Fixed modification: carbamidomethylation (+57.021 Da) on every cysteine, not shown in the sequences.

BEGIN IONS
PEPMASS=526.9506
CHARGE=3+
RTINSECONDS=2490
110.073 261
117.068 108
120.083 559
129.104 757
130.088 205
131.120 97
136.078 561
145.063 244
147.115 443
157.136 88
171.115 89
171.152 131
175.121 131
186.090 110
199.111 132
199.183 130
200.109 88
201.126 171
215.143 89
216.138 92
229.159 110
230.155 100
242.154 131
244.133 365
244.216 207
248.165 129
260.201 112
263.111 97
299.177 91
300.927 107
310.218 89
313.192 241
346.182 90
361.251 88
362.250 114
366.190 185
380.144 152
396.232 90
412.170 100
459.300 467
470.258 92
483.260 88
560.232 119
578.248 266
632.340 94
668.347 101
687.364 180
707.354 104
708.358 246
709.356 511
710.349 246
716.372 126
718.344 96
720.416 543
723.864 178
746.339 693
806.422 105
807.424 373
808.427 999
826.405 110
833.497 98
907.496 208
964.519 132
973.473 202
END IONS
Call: (pyro)-QMHPTPALGGFPSKK
Certainty: 99%
Modified residues: cyclisation to pyroglutamate on the N-terminus
Molecular formula: C72H111N19O19S
Calculated mass: 1577.8024 Da
Precursor mass error: +17.4 ppm
Share of listed intensity explained: 44%
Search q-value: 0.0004
Neutral mass: 1577.830 Da
Stretches of unproven order: Q1-H3, P4-T5, P6-A7, S13-K14
Peak annotations: 110.073 is immonium H, 120.083 is immonium F, 129.104 is y_1-H2O, 130.088 is y_1-NH3, 147.115 is y_1, 230.155 is y_4++, 242.154 is internal ALG, 299.177 is internal ALGG, 313.192 is internal PSK, 362.250 is y_3, 380.144 is b_3, 396.232 is internal PALGG, 459.300 is y_4, 560.232 is b_5-H2O, 578.248 is b_5, 708.358 is b_14-NH3++, 718.344 is a_7, 720.416 is y_7, 746.339 is b_7, 833.497 is y_8, 973.473 is b_10

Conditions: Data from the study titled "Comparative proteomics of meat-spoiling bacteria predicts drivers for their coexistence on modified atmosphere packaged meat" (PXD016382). Digestion of the proteins employed trypsin. Data were collected with HCD fragmentation on Q Exactive HF-X.